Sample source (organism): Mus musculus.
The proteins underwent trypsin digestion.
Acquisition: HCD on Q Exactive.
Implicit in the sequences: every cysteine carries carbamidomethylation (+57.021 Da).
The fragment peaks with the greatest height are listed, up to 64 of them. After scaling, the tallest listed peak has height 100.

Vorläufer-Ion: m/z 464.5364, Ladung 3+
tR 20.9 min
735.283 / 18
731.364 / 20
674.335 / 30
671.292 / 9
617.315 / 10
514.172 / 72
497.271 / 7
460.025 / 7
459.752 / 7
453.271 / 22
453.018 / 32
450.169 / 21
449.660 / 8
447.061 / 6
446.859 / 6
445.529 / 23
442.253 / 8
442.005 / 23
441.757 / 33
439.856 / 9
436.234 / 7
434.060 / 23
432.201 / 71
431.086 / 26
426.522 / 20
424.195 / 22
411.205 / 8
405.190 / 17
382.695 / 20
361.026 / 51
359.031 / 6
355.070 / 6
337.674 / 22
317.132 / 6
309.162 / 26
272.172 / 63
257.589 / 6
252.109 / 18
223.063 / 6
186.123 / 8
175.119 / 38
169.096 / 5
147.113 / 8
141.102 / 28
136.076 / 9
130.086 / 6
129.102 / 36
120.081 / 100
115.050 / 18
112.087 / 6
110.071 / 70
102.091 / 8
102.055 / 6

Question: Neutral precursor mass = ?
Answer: Evaluating 3 × (m/z − 1.00728) gives 1390.587 Da.

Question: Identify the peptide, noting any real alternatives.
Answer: HNM[+15.9949]DFGK[+114.0429]CPR
ID confidence: confident, 99%

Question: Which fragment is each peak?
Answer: 175.119 is y1 | 272.172 is y2 | 432.201 is y3 | 674.335 is y4 | 337.674 is y4++ | 731.364 is y5 | 252.109 is b2 | 514.172 is b4 | 257.589 is b4++ | 450.169 is b4-CH4SO | 110.071 is Imm-H | 112.087 is Imm-R-NH3 | 120.081 is Imm-F

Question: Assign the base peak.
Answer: m/z 120.081 is Imm-F: the immonium ion of phenylalanine.